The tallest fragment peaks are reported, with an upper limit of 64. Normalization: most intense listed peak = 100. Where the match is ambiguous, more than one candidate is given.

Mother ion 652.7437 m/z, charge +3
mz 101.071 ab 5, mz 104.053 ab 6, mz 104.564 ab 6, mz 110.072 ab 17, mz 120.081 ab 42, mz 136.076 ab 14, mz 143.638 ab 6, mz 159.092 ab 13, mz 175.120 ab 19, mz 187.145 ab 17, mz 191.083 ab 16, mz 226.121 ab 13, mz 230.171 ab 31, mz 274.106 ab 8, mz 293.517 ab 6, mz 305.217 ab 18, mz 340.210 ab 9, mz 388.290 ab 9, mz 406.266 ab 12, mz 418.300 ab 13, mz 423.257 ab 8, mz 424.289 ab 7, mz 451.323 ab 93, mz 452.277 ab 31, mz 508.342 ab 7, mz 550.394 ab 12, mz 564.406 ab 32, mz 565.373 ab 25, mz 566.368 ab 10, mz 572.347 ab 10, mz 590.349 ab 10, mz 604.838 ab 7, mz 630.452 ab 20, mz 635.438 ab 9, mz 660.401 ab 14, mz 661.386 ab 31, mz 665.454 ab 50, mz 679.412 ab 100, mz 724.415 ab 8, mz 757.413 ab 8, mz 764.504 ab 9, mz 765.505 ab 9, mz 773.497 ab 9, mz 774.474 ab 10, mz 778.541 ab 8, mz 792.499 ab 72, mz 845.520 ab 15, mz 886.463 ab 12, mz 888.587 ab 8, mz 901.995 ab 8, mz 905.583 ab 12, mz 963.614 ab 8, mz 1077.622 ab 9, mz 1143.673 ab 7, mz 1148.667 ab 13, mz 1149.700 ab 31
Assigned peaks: imm. F = 120.081; internal GDT = 274.106; whole tag = 305.217; a_1 = 424.289; y_1 = 451.323; y_2 = 564.406; b_2 = 565.373; y_3 = 665.454; b_3 = 679.412; a_4 = 764.504; y_4 = 778.541; b_4 = 792.499; b_5 = 905.583; b_7 = 1077.622
Candidates:
#1 [TMTpro]-FLNLLGDTITLK[TMTpro] [firm]
Elemental formula: C79[13C]14H156N16[15N]4O24 | Calculated mass: 1955.1952 Da | Mass error: +7.2 ppm | Cleavages seen: 9 of 11 | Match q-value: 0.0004 | Source protein: GTPase-activating Rap/Ran-GAP domain-like protein 3 (Garnl3, Q3V0G7) | Location: 256-267 | Taxon: Mus musculus | Residues whose order the peaks leave open: F1-L2, G6-D7

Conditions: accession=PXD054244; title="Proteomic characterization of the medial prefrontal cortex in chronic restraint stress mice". The sample analysed here came from Mus musculus. Sample conditions: material: medial prefrontal cortex. Digestion was done with trypsin. Data were collected on Orbitrap Fusion Lumos.